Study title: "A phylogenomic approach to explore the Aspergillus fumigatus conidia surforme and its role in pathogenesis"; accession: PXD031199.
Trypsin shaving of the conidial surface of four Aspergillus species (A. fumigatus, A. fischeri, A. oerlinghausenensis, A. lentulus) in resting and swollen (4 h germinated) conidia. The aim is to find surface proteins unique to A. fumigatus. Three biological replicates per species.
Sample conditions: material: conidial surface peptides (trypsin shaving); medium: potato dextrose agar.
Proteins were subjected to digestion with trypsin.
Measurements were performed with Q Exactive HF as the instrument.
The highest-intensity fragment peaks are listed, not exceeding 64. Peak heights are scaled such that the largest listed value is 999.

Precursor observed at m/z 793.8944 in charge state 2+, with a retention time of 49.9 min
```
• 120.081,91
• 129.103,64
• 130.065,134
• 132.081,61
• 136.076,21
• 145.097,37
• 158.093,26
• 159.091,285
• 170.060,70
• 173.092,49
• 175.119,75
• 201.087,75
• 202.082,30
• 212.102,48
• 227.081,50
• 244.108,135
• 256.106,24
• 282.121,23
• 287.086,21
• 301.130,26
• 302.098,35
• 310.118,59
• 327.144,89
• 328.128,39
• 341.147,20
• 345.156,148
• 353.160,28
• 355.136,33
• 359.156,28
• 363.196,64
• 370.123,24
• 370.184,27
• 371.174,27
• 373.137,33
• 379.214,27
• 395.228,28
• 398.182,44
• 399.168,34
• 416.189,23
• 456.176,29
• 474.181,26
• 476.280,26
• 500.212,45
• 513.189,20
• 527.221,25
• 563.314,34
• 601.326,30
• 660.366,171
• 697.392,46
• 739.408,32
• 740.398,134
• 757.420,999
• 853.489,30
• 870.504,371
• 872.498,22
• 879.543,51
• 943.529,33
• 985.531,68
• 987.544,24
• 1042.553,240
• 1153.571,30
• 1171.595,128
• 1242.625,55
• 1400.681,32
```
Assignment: WGGNEHFQLGTGKR (40%)
Measured neutral mass: 1585.774 Da
Assignments: 159.091 (Imm-W), 244.108 (b2), 120.081 (Imm-F), 175.119 (y1), 1400.681 (y13), 158.093 (y1-NH3), 301.130 (b3)